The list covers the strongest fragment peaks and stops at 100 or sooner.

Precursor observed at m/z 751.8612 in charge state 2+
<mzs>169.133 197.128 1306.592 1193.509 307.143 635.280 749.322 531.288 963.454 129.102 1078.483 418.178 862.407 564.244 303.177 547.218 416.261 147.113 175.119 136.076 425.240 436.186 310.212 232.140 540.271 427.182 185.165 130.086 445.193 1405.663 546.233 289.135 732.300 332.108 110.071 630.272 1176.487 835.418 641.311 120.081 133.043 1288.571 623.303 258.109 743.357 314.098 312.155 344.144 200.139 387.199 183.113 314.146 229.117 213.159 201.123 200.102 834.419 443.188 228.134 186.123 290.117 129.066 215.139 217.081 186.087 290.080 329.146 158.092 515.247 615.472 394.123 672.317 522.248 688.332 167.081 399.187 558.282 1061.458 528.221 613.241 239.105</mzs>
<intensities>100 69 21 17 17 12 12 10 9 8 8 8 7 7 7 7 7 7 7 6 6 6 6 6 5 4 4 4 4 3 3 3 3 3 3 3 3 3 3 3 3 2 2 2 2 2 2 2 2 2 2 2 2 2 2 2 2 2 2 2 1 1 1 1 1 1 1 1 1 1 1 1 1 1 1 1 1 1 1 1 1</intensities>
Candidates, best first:
  PVIDDTLNAQEC(cam)K - 99%
Calculated mass: 1501.7083 Da
Error: -0.3 ppm
Backbone bonds with an ion: 12 of 12
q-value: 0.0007
Fragment matches:
- 147.113: y1
- 307.143: y2
- 436.186: y3
- 564.244: y4
- 635.280: y5
- 749.322: y6
- 862.407: y7
- 963.454: y8
- 1078.483: y9
- 1193.509: y10
- 1306.592: y11
- 1405.663: y12
- 197.128: b2
- 310.212: b3
- 425.240: b4
- 540.271: b5
- 641.311: b6
- 129.102: y1-H2O
- 130.086: y1-NH3
- 289.135: y2-H2O
- 290.117: y2-NH3
- 418.178: y3-H2O
- 546.233: y4-H2O
- 547.218: y4-NH3
- 732.300: y6-NH3
- 1061.458: y9-NH3
- 1176.487: y10-NH3
- 1288.571: y11-H2O
- 623.303: b6-H2O
- 169.133: a2
- 158.092: NA-CO internal
- 185.165: VI-CO internal
- 186.087: NA internal
- 200.102: AQ internal
- 200.139: LN-CO internal
- 201.123: ID-CO internal
- 213.159: VI internal
- 215.139: TL internal
- 217.081: DT internal
- 228.134: LN internal
- 229.117: ID internal
- 258.109: QE internal
- 290.080: EC(cam) internal
- 314.098: DDT-H2O internal
- 314.146: NAQ internal
- 329.146: AQE internal
- 332.108: DDT internal
- 344.144: IDD internal
- 443.188: NAQE internal
- 445.193: IDDT internal
- 133.043: imm. C(cam)

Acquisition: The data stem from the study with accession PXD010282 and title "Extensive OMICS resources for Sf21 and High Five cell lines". The study covers Spodoptera frugiperda and Trichoplusia ni. Cell pellets lysed by sonication in RapiGest, reduced/alkylated, TCA precipitated, LysC/trypsin digested, HLB desalted, offline high-pH RP fractionation into 10 pooled fractions; nanoLC-MS/MS DDA HCD on Orbitrap Fusion Lumos. Recorded for this sample: strain: Sf21; material: cells; extract: tryptic peptides, high pH reversed-phase prefractionated; method: MaxQuant Andromeda peak list, HCD FTMS. The enzyme used for digestion was trypsin. Charge deconvolution was applied to those fragments whose charge was readable.